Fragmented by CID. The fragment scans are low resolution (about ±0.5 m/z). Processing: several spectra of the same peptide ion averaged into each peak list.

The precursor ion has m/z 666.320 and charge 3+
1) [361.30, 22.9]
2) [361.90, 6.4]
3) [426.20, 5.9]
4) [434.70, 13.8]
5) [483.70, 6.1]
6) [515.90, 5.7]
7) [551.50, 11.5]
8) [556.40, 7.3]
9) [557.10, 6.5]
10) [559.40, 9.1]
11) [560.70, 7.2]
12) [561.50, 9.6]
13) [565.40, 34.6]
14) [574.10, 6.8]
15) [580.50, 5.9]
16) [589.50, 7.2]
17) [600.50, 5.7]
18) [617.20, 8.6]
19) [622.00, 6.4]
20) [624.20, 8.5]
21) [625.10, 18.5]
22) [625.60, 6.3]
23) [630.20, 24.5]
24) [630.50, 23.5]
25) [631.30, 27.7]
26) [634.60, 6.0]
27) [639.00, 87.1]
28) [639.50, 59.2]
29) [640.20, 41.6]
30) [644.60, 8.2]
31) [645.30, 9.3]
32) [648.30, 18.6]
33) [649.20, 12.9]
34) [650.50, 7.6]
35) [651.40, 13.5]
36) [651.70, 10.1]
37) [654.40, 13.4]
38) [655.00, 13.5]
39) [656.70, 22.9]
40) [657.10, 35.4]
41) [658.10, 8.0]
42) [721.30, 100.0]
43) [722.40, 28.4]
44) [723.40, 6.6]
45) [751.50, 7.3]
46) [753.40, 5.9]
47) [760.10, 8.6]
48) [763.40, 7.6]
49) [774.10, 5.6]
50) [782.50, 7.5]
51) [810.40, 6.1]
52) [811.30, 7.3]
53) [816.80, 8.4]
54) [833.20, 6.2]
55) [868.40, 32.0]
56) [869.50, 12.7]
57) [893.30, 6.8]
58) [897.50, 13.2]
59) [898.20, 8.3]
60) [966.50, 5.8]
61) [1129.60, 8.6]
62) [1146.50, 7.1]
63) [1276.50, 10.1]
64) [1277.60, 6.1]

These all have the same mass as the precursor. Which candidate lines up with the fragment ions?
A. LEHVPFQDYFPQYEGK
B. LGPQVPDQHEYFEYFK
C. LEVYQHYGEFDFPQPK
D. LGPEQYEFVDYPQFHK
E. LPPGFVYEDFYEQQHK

Option A, LEHVPFQDYFPQYEGK. b and y ions that find a matching peak: 21 for A, 3 for B, 1 for C, 3 for D and 2 for E.

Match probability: 99%
Peak identities:
361.30,y6^2
434.70,y7^2
483.70,b8^2
556.40,b9-H2O^2
565.40,b9^2
624.20,y5
639.00,b10^2
721.30,y6
722.40,y6+i
760.10,y12^2
868.40,y7
869.50,y7+i
897.50,b14^2
966.50,b8
1129.60,b9
1146.50,y9
1276.50,b10
1277.60,b10+i